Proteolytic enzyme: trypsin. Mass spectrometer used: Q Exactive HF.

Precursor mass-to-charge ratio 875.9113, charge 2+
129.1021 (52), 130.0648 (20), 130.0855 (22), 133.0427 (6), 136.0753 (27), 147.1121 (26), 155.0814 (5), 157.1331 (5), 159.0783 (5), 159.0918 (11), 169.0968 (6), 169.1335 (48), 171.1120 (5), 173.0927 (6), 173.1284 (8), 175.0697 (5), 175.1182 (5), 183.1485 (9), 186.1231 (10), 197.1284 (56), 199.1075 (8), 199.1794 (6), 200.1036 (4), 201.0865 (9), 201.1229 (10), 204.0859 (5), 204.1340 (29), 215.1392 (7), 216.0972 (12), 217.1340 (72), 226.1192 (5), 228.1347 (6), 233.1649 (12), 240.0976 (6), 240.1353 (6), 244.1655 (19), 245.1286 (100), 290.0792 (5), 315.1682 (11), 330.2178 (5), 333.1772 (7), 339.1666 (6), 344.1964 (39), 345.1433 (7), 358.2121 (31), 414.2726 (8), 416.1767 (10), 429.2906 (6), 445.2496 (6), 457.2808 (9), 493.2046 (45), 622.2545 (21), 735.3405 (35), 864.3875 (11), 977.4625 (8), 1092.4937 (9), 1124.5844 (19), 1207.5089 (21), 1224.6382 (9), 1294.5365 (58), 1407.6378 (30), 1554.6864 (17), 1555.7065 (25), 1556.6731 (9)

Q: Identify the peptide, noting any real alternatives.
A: VPFLSDDLELEC(+57.02)EGK
Probability correct: 0.99

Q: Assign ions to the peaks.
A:
129.10  y1-H2O
130.09  y1-NH3
133.04  C(cam) immonium
147.11  y1
169.13  a2
173.13  internal LS-CO
186.12  y2-H2O
197.13  b2
201.12  internal LS
204.13  y2
217.13  internal PF-CO
245.13  internal PF
290.08  internal EC(+57.02)
315.17  y3-H2O
333.18  y3
344.20  b3
358.21  internal PFL
457.28  b4
493.20  y4
622.25  y5
735.34  y6
864.39  y7
977.46  y8
1092.49  y9
1207.51  y10
1294.54  y11
1407.64  y12
1554.69  y13

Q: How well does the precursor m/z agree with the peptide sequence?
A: Using the theoretical m/z of 875.9138, one obtains an error of -2.9 ppm.

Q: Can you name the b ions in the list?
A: b2, b3 and b4.

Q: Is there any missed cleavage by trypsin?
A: None.